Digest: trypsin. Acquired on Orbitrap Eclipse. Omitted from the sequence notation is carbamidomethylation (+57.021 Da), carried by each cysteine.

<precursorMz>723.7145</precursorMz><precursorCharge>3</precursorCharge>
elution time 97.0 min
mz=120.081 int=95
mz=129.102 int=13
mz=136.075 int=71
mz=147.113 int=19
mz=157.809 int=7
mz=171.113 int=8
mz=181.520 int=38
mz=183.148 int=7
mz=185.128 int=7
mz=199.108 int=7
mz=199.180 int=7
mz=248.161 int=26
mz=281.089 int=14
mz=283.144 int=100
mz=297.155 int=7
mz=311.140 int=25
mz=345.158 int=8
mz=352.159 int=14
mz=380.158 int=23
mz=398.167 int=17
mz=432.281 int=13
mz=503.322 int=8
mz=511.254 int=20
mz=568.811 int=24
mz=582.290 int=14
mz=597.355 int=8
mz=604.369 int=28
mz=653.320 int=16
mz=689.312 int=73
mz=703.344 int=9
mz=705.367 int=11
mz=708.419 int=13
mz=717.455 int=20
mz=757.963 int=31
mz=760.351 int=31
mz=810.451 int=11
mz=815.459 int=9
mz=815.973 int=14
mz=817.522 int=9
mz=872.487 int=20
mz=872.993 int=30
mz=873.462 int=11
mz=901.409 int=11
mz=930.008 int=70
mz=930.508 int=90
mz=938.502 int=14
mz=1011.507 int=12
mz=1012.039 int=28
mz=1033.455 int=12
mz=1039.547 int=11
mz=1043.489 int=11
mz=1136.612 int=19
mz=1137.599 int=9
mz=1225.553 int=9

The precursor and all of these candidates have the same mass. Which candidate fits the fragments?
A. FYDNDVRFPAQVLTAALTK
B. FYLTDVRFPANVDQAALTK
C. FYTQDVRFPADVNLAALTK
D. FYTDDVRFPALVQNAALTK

A

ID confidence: very strong
Fragment annotation: {"120.081": "immonium F", "129.102": "y1-H2O", "136.075": "immonium Y", "147.113": "y1", "185.128": "int(AL)", "248.161": "y2", "283.144": "a2", "297.155": "int(PAQ)", "311.140": "b2", "398.167": "a3", "432.281": "y4", "503.322": "y5", "604.369": "y6", "708.419": "y13²⁺", "717.455": "y7", "757.963": "y14²⁺", "815.459": "y15²⁺", "872.487": "y16²⁺", "872.993": "y16²⁺ 13C", "930.008": "y17²⁺", "930.508": "y17²⁺ 13C", "1225.553": "b10"}